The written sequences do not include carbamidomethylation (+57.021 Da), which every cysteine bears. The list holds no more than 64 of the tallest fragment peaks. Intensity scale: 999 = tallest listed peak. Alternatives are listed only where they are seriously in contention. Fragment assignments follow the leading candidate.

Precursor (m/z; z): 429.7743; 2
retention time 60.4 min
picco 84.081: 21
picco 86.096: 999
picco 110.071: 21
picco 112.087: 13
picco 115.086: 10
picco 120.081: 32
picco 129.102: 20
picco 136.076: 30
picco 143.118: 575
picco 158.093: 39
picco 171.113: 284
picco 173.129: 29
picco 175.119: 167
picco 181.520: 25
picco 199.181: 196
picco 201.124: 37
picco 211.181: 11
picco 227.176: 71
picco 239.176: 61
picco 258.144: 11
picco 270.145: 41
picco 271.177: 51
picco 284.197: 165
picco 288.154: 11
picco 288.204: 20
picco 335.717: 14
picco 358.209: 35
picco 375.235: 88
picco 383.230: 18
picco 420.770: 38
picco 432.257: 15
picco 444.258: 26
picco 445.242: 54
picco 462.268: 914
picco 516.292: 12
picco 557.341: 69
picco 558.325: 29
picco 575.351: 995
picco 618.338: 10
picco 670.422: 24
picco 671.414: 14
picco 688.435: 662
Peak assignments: 86.096 -> imm L/I | 575.351 -> y(5) | 462.268 -> y(4) | 688.435 -> y(6) | 143.118 -> a(2) | 171.113 -> b(2) | 199.181 -> int LL-28 | 175.119 -> y(1) | 284.197 -> b(3) | 375.235 -> y(3) | 227.176 -> int LL | 557.341 -> y(5)-18 | 445.242 -> y(4)-17 | 271.177 -> y(2)-17 | 270.145 -> int LSS-18 | 158.093 -> y(1)-17 | 420.770 -> parent-18^2 | 201.124 -> int LS | 358.209 -> y(3)-17 | 173.129 -> int LS-28 | 558.325 -> y(5)-17 | 444.258 -> y(4)-18 | 670.422 -> y(6)-18 | 288.204 -> y(2) | 335.717 -> y(6)-18^2 | 671.414 -> y(6)-17 | 112.087 -> imm R-17 | 288.154 -> int LSS
Putative peptide: GLLLSSIR (confidence 99%)
PTMs: none
Mass error: +0.7 ppm
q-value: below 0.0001
Protein match: 3-methyl-2-oxobutanoate dehydrogenase (2-methylpropanoyl-transferring) (TGME49_314400, A0A125YX31)
Observed mass: 857.534 Da

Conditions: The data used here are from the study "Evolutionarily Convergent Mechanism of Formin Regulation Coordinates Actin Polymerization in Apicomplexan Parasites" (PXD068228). Sample species: Toxoplasma gondii ME49. The sample: strain: ME49; extract: in-gel tryptic digest. Digestion protease: trypsin. Measurements were performed with Orbitrap Eclipse as the instrument.